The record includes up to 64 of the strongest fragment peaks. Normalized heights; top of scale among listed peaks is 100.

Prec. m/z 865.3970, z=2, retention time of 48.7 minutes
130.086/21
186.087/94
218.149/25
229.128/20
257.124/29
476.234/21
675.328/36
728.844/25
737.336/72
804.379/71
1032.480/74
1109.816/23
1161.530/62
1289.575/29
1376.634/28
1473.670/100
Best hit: AGGAPSQEDIEAQEEAK (prob. 99%)
Modifications: none | Chemical formula: C70H112N20O31 | Mass error: -0.5 ppm | Share of listed intensity explained: 93% | Neutral mass: 1728.779 Da | Order not fixed by the main ion series: A1-G3, D9-I10, A12-Q13, A16-K17
Assignments: {"y2": 218.15, "y4": 476.23, "y6": 675.33, "y7": 804.38, "y9": 1032.48, "y10": 1161.53, "y11": 1289.58, "y12": 1376.63, "y13": 1473.67, "y13^2+": 737.34, "b3": 186.09, "b4": 257.12, "y1-17": 130.09, "a4": 229.13}

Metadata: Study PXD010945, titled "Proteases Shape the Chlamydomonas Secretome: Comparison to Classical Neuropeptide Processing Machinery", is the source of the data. The sample under study is from Chlamydomonas reinhardtii. Conditions of this sample: material: soluble secretome of mating gametes; extract: SDS-PAGE gel slice, tryptic digest. The protease used was trypsin. MS instrument: Orbitrap Fusion.